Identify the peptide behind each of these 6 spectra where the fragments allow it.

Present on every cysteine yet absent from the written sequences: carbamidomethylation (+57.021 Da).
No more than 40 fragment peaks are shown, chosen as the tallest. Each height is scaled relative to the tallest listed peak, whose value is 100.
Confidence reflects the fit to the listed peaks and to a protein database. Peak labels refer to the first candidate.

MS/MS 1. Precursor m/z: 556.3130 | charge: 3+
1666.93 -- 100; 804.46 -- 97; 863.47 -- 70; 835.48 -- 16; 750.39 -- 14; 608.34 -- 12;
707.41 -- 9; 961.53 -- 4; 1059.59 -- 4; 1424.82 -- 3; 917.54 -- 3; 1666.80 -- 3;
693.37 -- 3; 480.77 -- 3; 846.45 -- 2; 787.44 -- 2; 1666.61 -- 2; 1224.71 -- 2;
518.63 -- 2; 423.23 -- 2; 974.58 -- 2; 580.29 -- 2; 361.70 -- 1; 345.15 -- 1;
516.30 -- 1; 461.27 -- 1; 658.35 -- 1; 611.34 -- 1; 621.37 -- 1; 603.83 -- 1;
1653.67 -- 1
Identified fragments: 423.23 -> b8-H2O^2, 461.27 -> y4, 480.77 -> b9^2, 580.29 -> b5, 603.83 -> b11^2, 608.34 -> y5, 658.35 -> internal PVFNTV, 693.37 -> b6, 707.41 -> y6, 750.39 -> b7, 787.44 -> y7-NH3, 804.46 -> y7, 835.48 -> a8, 846.45 -> b8-NH3, 863.47 -> b8, 917.54 -> y8, 974.58 -> y9, 1059.59 -> b10, 1224.71 -> y11, 1424.82 -> y12, 1666.93 -> prec
Ranking:
* GGQK[Lactyl]HLGLPVFNTVK (0.75)

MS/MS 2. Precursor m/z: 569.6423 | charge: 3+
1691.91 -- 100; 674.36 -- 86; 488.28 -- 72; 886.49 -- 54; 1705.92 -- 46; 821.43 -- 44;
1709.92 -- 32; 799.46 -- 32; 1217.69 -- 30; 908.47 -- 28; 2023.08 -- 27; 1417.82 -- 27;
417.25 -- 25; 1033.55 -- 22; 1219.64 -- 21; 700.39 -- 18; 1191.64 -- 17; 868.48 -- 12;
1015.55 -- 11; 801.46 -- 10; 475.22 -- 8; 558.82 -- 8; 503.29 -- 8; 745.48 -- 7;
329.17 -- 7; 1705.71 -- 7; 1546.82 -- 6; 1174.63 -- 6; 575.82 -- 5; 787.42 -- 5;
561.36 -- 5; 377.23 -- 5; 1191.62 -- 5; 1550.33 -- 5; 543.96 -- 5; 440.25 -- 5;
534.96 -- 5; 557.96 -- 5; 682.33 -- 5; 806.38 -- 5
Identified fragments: 329.17 -> y5-NH3^2, 417.25 -> y3, 488.28 -> y4, 674.36 -> y5, 700.39 -> b5, 799.46 -> b6, 821.43 -> y6, 868.48 -> b7-H2O, 886.49 -> b7, 908.47 -> y7, 1015.55 -> b8-H2O, 1033.55 -> b8, 1191.64 -> a9, 1219.64 -> b9
Ranking:
* LKDK[hydroxyisobutyryl]EVSFWAELR (0.60)
* LK[hydroxyisobutyryl]DKEVSFWAELR (0.30)
The doubt is over which residue is modified.

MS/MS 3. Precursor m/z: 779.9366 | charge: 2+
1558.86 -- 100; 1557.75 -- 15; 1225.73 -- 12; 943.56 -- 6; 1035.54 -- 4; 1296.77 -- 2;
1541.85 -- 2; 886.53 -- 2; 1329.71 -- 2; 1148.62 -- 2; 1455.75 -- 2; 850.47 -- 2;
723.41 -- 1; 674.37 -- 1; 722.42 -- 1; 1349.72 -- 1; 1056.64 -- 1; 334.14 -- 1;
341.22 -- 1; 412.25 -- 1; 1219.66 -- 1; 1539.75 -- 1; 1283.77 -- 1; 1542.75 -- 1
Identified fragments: 334.14 -> b3, 722.42 -> y12^2, 943.56 -> y7, 1225.73 -> y10, 1296.77 -> y11, 1558.86 -> prec
Ranking:
* DFAPGKPLK[hydroxyisobutyryl]CVIK (0.20)
* DFAPGKPLKCVIK[hydroxyisobutyryl] (0.15)
The doubt is over which residue is modified.

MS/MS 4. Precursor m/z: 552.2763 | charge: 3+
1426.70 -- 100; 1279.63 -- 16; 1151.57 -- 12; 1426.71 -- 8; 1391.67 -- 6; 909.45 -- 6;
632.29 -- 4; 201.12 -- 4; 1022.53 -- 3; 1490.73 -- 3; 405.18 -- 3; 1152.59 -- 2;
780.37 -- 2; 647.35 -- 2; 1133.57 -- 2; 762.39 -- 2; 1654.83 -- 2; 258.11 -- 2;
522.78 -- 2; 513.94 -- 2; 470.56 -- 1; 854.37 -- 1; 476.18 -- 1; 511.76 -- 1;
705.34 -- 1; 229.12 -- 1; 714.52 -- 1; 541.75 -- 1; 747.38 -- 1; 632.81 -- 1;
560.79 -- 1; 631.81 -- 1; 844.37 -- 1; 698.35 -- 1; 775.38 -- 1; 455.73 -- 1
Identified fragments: 201.12 -> a2, 229.12 -> b2, 405.18 -> internal FQE, 511.76 -> y7^2, 631.81 -> y9-NH3^2, 647.35 -> y4, 705.34 -> y10-NH3^2, 762.39 -> y5, 909.45 -> y6, 1022.53 -> y7, 1133.57 -> y8-H2O, 1151.57 -> y8, 1279.63 -> y9, 1426.70 -> y10
Ranking:
* DIFQEIFDK[Lactyl]HYK (0.70)

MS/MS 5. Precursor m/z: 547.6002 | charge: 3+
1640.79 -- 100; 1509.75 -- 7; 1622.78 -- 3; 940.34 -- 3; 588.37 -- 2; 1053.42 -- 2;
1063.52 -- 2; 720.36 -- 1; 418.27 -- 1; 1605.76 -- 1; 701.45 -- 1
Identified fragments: 418.27 -> y3, 588.37 -> y5, 701.45 -> y6, 940.34 -> b8, 1053.42 -> b9, 1509.75 -> y13, 1640.79 -> prec
Ranking:
* MAEHSHCSLGIK[Lactyl]AK (0.40)

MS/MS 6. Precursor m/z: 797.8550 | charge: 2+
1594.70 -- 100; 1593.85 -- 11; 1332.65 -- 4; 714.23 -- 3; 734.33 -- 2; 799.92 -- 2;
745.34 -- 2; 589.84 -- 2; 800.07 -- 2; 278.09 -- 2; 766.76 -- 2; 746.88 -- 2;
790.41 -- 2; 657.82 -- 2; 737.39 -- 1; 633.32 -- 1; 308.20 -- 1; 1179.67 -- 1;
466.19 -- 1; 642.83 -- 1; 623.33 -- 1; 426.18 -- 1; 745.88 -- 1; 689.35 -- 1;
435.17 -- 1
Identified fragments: 657.82 -> y10-H2O^2, 734.33 -> y5, 1332.65 -> y10, 1594.70 -> prec
Ranking:
* M[Oxidation]DPTDAK[hydroxyisobutyryl]YHMQR (0.30)

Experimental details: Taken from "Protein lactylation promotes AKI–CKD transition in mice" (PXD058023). The sample is from Mus musculus. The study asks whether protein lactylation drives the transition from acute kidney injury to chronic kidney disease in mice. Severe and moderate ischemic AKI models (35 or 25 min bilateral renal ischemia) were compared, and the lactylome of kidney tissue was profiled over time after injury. enzyme=trypsin. MS used: timsTOF Pro. The peak lists were processed by MaxQuant, which moves fragments of known charge to their 1+ m/z.